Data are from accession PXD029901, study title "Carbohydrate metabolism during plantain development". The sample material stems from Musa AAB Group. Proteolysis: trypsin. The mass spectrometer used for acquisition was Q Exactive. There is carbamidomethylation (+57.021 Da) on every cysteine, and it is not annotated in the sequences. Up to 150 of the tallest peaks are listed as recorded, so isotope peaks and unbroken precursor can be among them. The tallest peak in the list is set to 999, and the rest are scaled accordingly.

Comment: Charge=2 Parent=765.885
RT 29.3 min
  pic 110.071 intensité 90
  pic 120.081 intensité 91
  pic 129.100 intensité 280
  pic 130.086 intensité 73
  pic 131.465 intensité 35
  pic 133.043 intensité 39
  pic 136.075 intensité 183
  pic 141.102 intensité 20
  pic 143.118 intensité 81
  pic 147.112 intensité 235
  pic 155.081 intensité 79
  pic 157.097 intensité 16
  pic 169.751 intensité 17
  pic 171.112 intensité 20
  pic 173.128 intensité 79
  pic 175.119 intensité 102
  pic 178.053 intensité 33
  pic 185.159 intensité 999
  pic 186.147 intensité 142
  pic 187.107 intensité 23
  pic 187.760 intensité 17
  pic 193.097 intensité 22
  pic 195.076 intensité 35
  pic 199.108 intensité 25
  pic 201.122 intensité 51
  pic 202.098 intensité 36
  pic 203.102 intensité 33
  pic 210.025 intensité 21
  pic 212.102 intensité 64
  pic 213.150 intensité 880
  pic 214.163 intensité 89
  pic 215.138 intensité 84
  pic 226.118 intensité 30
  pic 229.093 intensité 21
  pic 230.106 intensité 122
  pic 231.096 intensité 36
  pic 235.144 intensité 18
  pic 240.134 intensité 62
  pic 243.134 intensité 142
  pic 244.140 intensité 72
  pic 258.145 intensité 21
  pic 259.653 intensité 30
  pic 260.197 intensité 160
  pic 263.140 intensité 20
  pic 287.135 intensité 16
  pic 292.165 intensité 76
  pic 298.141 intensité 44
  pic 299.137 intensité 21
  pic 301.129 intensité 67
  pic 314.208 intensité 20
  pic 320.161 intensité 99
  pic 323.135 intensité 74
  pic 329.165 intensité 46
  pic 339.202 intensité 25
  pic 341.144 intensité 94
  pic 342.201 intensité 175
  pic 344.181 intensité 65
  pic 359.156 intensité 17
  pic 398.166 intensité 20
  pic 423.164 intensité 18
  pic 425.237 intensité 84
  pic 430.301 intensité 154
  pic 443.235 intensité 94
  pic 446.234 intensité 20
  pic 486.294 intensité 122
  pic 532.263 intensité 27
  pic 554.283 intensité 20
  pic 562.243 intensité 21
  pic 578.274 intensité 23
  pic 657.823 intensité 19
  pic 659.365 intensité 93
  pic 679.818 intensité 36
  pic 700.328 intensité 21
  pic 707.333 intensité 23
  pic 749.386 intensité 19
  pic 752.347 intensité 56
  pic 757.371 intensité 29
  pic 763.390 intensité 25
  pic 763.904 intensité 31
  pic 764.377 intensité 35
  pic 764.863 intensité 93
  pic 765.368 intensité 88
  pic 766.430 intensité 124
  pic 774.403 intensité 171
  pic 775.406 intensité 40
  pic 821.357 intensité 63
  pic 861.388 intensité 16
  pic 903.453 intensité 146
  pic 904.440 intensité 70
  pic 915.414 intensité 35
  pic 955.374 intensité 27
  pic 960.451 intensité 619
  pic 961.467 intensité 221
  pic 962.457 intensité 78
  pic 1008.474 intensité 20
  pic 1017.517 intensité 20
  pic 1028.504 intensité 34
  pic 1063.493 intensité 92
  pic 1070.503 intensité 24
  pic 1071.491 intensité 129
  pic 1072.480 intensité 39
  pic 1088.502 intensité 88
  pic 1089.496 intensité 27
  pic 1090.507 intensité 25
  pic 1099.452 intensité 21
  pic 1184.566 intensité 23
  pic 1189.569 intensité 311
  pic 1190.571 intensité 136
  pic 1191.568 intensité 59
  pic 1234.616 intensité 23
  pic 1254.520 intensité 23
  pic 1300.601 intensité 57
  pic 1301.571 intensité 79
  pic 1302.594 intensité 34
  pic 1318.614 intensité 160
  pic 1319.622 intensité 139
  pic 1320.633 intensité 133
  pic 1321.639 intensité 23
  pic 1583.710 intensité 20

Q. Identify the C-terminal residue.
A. Lysine, symbol K.

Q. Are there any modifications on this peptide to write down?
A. The answer is no.

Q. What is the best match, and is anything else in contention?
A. VLETQGEDNDGLLK [confident]

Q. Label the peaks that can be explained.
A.
147.112,y1
260.197,y2
430.301,y4
659.365,y6
774.403,y7
903.453,y8
960.451,y9
1088.502,y10
1189.569,y11
1318.614,y12
342.201,b3
757.371,b7
129.100,y1-H2O
130.086,y1-NH3
1070.503,y10-H2O
1071.491,y10-NH3
1300.601,y12-H2O
1301.571,y12-NH3
707.333,y13-H2O 2+
425.237,b4-H2O
554.283,b5-NH3
1254.520,b12-NH3
314.208,a3
287.135,int TQG
341.144,int ETQ-H2O
344.181,int LET
359.156,int ETQ
775.406,y7 13C
1089.496,y10 13C
1090.507,y10 13C2
1190.571,y11 13C
1191.568,y11 13C2
1319.622,y12 13C
1320.633,y12 13C2
1321.639,y12 13C3

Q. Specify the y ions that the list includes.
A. y1, y2, y4, y6, y7, y8, y9, y10, y11 and y12.

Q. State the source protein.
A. (wild Malaysian banana) hypothetical protein (GSMUA_179630.1, A0A804JN81, Musa acuminata), residues 244 to 257 (not unique: other genes encoding it, 1).

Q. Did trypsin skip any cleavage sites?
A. The peptide contains none.